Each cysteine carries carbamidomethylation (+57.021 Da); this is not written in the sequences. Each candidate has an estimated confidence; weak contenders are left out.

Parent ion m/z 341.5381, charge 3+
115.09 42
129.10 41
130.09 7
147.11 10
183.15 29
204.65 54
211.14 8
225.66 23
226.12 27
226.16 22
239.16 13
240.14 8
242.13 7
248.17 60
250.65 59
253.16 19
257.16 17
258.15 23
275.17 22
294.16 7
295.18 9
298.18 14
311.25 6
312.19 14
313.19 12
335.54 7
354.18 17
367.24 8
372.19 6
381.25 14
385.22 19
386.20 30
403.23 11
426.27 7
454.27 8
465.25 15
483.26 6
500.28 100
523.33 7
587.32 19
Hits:
1. PKPISPQQK: 0.99
PTMs: none
Chemical formula: C46H79N13O13
Cleavages seen: 6 of 8
Organism: Homo sapiens
Order taken from the database: P1-K2, P3-I4
Labelled peaks: 147.11: y1 +K | 275.17: y2 +Q | 403.23: y3 +Q | 500.28: y4 +P | 250.65: y4²⁺ | 587.32: y5 +S | 294.16: y5²⁺ | 226.16: b2 +PK | 523.33: b5 +PIS | 129.10: y1-H2O | 130.09: y1-NH3 | 257.16: y2-H2O | 258.15: y2-NH3 | 385.22: y3-H2O | 386.20: y3-NH3 | 483.26: y4-NH3 | 242.13: y4-NH3²⁺ | 454.27: y8-H2O²⁺ | 253.16: b5-H2O²⁺ | 335.54: parent-H2O³⁺ | 183.15: int(PI-CO) | 211.14: int(PI) | 226.12: int(PQ) | 298.18: int(PIS) | 354.18: int(PQQ) | 426.27: int(KPIS)

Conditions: The material is from Homo sapiens. The fragments were produced by HCD.